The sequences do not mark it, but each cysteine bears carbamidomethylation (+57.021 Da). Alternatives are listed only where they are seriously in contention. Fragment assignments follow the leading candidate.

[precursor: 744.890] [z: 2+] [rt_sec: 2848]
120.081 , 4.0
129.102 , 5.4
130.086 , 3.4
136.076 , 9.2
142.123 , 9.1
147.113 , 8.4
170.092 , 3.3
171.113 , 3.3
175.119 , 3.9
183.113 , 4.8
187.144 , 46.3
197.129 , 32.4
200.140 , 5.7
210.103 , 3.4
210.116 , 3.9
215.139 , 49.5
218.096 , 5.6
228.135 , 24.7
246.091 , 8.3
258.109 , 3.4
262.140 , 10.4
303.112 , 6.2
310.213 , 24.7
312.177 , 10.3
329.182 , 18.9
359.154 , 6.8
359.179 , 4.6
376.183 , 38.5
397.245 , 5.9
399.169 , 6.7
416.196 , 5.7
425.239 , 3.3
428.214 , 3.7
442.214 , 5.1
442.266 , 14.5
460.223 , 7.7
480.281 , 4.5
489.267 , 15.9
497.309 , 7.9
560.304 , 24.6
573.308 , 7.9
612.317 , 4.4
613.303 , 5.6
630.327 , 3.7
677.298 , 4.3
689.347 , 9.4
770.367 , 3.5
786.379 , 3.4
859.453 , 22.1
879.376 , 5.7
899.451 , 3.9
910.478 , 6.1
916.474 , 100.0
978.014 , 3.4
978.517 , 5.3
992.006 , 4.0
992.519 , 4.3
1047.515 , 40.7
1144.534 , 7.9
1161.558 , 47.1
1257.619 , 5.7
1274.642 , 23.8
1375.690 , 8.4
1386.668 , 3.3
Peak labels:
- y1-18, 129.102
- y1-17, 130.086
- y1, 147.113
- GL internal, 171.113
- a2, 187.144
- b2-18, 197.129
- LN-28 internal, 200.140
- b2, 215.139
- NM-28 internal, 218.096
- LN internal, 228.135
- NM internal, 246.091
- GEA internal, 258.109
- y2, 262.140
- NMG internal, 303.112
- b3-18, 310.213
- TLN internal, 329.182
- y3-17, 359.154
- y3, 376.183
- LNMG internal, 416.196
- b4-17, 425.239
- EAIN internal, 428.214
- b4, 442.266
- TLNM internal, 460.223
- y4, 489.267
- y5, 560.304
- b5, 573.308
- b6-18, 612.317
- b6-17, 613.303
- b6, 630.327
- y6, 689.347
- y8, 859.453
- y9-17, 899.451
- y9, 916.474
- y10, 1047.515
- y11-17, 1144.534
- y11, 1161.558
- y12-17, 1257.619
- y12, 1274.642
- y13, 1375.690
Putative peptide: ITLNMGLGEAINDK, 99%
PTMs: none; Formula: C63H109N17O22S; Intensity explained: 84%; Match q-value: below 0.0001; Measured neutral mass: 1487.765 Da; Order not shown by the fragments: L7-G8

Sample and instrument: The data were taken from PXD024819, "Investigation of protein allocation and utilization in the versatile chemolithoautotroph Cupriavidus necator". Taxonomy: Cupriavidus necator H16. Experimental condition: strain: H16 (DSM 428); genome: GCA_000009285.2; material: whole cells; setting: chemostat steady state; medium: minimal medium, ammonium limitation (fructose carbon source); dilution rate: 0.25 per hour. Proteins were digested with trypsin. Acquired on Q Exactive HF with HCD.